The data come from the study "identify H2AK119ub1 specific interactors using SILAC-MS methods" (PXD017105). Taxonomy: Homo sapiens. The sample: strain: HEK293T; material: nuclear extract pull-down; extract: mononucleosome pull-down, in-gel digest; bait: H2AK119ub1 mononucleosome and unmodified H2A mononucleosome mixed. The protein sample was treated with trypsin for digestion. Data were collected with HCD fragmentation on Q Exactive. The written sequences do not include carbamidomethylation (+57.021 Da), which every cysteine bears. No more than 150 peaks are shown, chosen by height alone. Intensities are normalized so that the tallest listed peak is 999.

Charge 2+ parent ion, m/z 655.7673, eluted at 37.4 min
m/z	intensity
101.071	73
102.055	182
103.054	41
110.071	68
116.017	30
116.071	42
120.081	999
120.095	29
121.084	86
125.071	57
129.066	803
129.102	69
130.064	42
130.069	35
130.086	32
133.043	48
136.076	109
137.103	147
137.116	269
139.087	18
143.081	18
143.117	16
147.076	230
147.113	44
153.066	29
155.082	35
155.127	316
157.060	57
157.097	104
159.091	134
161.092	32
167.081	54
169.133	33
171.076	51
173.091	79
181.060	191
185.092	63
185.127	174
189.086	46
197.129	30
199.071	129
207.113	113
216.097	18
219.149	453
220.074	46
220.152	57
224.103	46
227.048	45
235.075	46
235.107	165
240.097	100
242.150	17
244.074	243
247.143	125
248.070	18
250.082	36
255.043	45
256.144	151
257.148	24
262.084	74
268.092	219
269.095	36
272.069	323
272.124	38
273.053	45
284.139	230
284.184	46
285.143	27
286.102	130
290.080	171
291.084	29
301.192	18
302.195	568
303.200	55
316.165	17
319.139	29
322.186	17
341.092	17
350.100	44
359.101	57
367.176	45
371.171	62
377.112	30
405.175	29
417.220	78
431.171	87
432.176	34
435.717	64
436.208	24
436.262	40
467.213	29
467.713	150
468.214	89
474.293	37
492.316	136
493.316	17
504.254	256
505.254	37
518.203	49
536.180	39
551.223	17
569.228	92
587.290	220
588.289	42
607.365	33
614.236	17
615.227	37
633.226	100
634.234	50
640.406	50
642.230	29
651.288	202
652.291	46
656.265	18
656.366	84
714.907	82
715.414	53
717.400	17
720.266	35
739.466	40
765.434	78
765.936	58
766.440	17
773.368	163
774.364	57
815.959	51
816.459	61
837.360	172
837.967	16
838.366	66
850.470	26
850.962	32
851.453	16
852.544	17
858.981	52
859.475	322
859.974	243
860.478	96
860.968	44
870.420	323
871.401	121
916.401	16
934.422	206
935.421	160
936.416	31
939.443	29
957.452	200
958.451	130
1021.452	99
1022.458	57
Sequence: ECSPWM[+15.9949]SDFK[+8.0142] (high)
PTMs: oxidation on M6 and a heavy SILAC label on K10
Theoretical neutral mass: 1309.5199 Da
Precursor error: +0.1 ppm
Explained intensity: 45%
Bond coverage: 8 of 9
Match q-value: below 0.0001
Protein match: DNA-dependent protein kinase catalytic subunit (PRKDC, P78527)
Position in protein: 3682-3691
Organism: Homo sapiens
Neutral mass: 1309.520 Da
Order taken from the database: E1-C2
Assigned peaks: a1 = 102.055; imm. F = 120.081; imm. F+i = 121.084; imm. C(cam) = 133.043; y1-H2O = 137.116; y1 = 155.127; imm. W = 159.091; a2 = 262.084; b2-H2O = 272.069; y2-H2O = 284.184; b2 = 290.080; b2+i = 291.084; y2 = 302.195; y2+i = 303.200; internal-M[+15.9949]SD = 350.100; b3-H2O = 359.101; internal-SPW = 371.171; b3 = 377.112; y3 = 417.220; internal-PWM[+15.9949] = 431.171; internal-PWM[+15.9949]+i = 432.176; y7-CH4SO²⁺ = 435.717; y7²⁺ = 467.713; y7²⁺+i = 468.214; y4 = 504.254; y4+i = 505.254; internal-SPWM[+15.9949] = 518.203; internal-WM[+15.9949]SD = 536.180; y5-CH4SO = 587.290; y5-CH4SO+i = 588.289; b5-H2O = 642.230; y5 = 651.288; y5+i = 652.291; y6-CH4SO = 773.368; y6-CH4SO+i = 774.364; y6 = 837.360; y6+i = 838.366; y7-CH4SO = 870.420; y7 = 934.422; y7+i = 935.421; y7+2i = 936.416; y8-CH4SO = 957.452; y8-CH4SO+i = 958.451; y8 = 1021.452; y8+i = 1022.458